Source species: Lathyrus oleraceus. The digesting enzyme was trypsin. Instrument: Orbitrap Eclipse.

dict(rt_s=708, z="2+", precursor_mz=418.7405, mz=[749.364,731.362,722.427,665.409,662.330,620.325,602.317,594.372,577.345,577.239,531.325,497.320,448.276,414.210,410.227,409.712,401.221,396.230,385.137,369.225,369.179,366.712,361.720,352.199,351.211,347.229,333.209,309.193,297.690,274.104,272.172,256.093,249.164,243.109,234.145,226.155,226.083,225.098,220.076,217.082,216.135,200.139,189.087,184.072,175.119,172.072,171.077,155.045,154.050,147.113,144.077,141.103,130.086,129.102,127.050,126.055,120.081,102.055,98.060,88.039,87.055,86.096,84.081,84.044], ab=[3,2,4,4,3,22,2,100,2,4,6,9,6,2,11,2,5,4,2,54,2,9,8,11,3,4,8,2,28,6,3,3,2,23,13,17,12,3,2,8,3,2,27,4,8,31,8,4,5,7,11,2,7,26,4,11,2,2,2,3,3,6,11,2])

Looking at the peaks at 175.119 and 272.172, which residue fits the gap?
The residue matching the gap of 97.053 is proline (P), residue mass 97.053.

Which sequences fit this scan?
NGAPKPPR, probability 99%

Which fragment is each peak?
| m/z | ion |
|---|---|
| 175.119 | y1 |
| 272.172 | y2 |
| 369.225 | y3 |
| 497.320 | y4 |
| 249.164 | y4 2+ |
| 594.372 | y5 |
| 297.690 | y5 2+ |
| 665.409 | y6 |
| 333.209 | y6 2+ |
| 722.427 | y7 |
| 361.720 | y7 2+ |
| 172.072 | b2 |
| 243.109 | b3 |
| 352.199 | y3-NH3 |
| 577.345 | y5-NH3 |
| 155.045 | b2-NH3 |
| 225.098 | b3-H2O |
| 226.083 | b3-NH3 |
| 87.055 | a1 |
| 144.077 | a2 |
| 410.227 | precursor-NH3 2+ |
| 226.155 | internal PK |
| 84.081 | immonium K-NH3 |

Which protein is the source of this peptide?
Protoporphyrinogen oxidase (KIW84_064321, A0A9D5A5Z7, Pisum sativum), residues 265 to 272.

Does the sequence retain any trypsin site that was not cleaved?
It has none.